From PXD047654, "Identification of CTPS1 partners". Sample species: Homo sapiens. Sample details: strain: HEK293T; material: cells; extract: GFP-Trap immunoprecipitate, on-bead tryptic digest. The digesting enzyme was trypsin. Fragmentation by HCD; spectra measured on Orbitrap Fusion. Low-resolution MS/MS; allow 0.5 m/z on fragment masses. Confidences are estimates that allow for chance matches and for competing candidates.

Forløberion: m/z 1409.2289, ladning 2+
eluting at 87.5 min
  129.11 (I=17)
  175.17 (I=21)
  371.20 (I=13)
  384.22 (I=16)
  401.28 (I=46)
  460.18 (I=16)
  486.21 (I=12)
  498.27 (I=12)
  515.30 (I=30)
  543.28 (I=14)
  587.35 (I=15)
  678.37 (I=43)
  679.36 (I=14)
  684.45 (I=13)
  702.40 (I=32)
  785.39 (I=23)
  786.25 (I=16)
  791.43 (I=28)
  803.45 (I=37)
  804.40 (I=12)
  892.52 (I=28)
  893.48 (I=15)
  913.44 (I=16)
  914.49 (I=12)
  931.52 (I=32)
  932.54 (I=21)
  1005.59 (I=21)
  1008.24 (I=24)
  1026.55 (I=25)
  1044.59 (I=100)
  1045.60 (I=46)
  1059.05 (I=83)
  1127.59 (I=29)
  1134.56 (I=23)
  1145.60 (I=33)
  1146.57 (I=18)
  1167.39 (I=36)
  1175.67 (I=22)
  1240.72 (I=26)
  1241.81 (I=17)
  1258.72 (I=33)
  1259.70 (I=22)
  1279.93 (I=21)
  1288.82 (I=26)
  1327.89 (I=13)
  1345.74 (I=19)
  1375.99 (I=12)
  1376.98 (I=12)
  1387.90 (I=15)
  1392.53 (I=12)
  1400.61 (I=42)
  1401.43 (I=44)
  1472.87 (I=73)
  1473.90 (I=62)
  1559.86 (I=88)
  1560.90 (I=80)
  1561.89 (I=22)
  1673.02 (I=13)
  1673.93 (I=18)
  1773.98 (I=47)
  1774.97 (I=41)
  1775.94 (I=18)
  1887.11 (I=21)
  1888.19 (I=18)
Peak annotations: 175.17 [y1] | 371.20 [b3] | 384.22 [y3-NH3] | 401.28 [y3] | 486.21 [b4] | 498.27 [y4-NH3] | 515.30 [y4] | 587.35 [b5] | 678.37 [y5] | 679.36 [y5 13C] | 684.45 [b6-H2O] | 702.40 [b6] | 785.39 [b7-H2O] | 791.43 [y6] | 803.45 [b7] | 804.40 [b7 13C] | 892.52 [y7] | 893.48 [y7 13C] | 913.44 [b8-H2O] | 931.52 [b8] | 932.54 [b8 13C] | 1005.59 [y8] | 1008.24 [y17^2+] | 1026.55 [b9-H2O] | 1044.59 [b9] | 1045.60 [b9 13C] | 1059.05 [y18^2+] | 1127.59 [b10-H2O] | 1134.56 [y9] | 1145.60 [b10] | 1146.57 [b10 13C] | 1240.72 [b11-H2O] | 1241.81 [b11-H2O 13C] | 1258.72 [b11] | 1259.70 [b11 13C] | 1345.74 [b12] | 1400.61 [precursor-H2O^2+] | 1472.87 [y12] | 1473.90 [y12 13C] | 1559.86 [y13] | 1560.90 [y13 13C] | 1673.02 [y14] | 1773.98 [y15] | 1774.97 [y15 13C] | 1887.11 [y16] | 1888.19 [y16 13C]
Peptide: IEQDTDTKITISPLQELTLYNPER (99%)
Molecular formula: C123H201N31O44
Calculated monoisotopic mass: 2816.4444 Da
Error: -0.4 ppm
Matched intensity: 81%
Precursor neutral mass: 2816.443 Da
Order taken from the database: I1-Q3, P13-Q15, P22-E23